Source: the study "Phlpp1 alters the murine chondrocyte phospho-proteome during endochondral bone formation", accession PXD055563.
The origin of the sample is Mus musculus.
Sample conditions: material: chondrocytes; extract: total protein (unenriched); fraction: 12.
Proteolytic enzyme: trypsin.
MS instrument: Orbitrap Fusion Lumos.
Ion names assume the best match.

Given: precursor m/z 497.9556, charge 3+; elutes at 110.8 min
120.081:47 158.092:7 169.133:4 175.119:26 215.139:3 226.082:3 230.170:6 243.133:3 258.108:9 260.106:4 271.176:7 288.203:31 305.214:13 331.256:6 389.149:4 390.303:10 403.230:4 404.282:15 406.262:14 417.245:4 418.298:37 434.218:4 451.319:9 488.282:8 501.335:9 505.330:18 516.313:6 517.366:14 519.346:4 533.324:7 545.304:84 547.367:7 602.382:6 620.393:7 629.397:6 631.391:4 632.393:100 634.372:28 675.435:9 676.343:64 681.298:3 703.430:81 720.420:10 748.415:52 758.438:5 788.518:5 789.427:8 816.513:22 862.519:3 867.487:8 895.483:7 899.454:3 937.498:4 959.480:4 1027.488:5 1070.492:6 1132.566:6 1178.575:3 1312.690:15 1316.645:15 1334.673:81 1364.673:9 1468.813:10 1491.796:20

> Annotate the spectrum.
y1: 175.119
y2: 288.203
y3: 417.245
y4: 488.282
y5: 545.304
y6: 676.343
y7: 789.427
b1: 418.298
b2: 517.366
b3: 632.393
b4: 703.430
b5: 816.513
y1-NH3: 158.092
y2-NH3: 271.176
a1: 390.303
a4: 675.435
a5: 788.518
int(EI-CO): 215.139
int(EI): 243.133
int(GAE): 258.108
int(MGA): 260.106
int(MGAE): 389.149
whole tag: 305.214

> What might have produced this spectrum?
(+304.21)-LVDALMGAEIR (prob. 99%)

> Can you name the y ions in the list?
y1, y2, y3, y4, y5, y6 and y7.